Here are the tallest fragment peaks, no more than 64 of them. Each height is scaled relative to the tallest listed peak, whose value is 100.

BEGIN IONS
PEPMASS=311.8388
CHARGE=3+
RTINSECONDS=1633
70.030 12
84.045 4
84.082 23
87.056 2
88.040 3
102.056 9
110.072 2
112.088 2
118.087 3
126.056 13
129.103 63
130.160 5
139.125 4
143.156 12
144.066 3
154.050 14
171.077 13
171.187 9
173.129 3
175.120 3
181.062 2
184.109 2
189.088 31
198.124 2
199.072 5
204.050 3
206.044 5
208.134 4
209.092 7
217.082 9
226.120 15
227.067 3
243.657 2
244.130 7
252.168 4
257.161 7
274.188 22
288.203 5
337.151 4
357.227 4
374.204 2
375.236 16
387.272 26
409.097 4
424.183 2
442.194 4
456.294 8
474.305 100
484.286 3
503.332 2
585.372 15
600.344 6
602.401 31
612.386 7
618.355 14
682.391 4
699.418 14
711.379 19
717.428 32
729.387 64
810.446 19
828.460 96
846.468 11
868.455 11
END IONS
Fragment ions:
84.045,Imm-E-H2O
84.082,Imm-K-NH3
88.040,Imm-D
102.056,Imm-E
112.088,Imm-R-NH3
118.087,y1
189.088,a2
199.072,b2-H2O
217.082,b2
244.130,int(DK)
257.161,y2-NH3
274.188,y2
357.227,int(SIR)
387.272,y3
442.194,b4-H2O
456.294,y4-H2O
474.305,y4
585.372,y5-NH3
602.401,y5
699.418,y6-H2O
717.428,y6
828.460,y7-H2O
846.468,y7
Top hit: SEDKSIRV
Match probability: 99%
Chemical formula: C38H68N12O15
Theoretical neutral mass: 932.4927 Da
Bond coverage: 7 of 7
Organism: Homo sapiens

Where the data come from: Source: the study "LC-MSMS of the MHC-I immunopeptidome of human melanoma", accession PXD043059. The sample is from Homo sapiens. Sample details: extract: MHC class I immunoprecipitated peptides. Data were acquired on peptides that had not been treated with a protease. MS/MS acquired on orbitrap.